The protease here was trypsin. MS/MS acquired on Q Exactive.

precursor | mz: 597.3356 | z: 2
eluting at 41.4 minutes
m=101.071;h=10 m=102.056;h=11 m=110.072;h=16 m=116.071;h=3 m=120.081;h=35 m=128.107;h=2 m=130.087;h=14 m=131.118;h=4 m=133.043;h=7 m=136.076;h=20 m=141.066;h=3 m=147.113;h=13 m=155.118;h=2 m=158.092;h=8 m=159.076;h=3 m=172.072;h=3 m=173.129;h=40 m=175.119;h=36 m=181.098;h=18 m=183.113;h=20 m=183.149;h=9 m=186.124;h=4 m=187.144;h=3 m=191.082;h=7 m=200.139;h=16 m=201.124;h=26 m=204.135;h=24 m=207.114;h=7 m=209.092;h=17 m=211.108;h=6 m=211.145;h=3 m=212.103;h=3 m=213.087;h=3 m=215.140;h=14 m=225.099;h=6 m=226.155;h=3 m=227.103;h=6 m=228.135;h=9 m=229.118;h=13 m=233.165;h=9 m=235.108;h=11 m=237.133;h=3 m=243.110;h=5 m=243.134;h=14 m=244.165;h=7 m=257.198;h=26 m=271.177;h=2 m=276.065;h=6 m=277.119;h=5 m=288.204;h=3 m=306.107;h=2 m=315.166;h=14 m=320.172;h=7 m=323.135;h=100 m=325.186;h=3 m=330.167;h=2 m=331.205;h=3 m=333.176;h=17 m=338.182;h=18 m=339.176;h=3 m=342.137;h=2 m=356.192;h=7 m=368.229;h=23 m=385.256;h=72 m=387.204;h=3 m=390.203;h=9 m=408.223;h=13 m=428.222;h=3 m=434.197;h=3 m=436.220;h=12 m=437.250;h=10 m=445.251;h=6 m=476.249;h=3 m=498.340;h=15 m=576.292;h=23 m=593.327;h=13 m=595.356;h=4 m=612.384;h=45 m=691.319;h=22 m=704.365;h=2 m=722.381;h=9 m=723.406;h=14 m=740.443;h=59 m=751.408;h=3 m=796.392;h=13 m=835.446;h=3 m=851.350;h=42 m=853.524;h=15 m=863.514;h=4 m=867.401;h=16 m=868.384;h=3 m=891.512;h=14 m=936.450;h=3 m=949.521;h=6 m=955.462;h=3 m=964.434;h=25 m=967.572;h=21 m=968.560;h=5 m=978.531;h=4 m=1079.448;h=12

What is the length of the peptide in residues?
It contains 10 residues.

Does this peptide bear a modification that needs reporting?
No.

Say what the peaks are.
175.119 = y1 +R; 288.204 = y2 +I; 385.256 = y3 +P; 498.340 = y4 +I; 612.384 = y5 +N; 740.443 = y6 +Q; 853.524 = y7 +L; 967.572 = y8 +N; 227.103 = b2 +EP; 158.092 = y1-NH3; 271.177 = y2-NH3; 368.229 = y3-NH3; 595.356 = y5-NH3; 209.092 = b2-H2O; 323.135 = b3-H2O; 436.220 = b4-H2O; 102.056 = a1; 325.186 = int(PNL); 356.192 = int(NLQ); 101.071 = immonium Q

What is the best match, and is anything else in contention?
1. EPNLQNIPIR | confident, 99%
Further peaks fit a co-eluting peptide: ISHVSTGGGASLEFIEGK [z=3] - 147.113 = y1; 201.124 = b2; 204.135 = y2; 333.176 = y3; 338.182 = b3; 437.250 = b4; 593.327 = y5; 796.392 = b9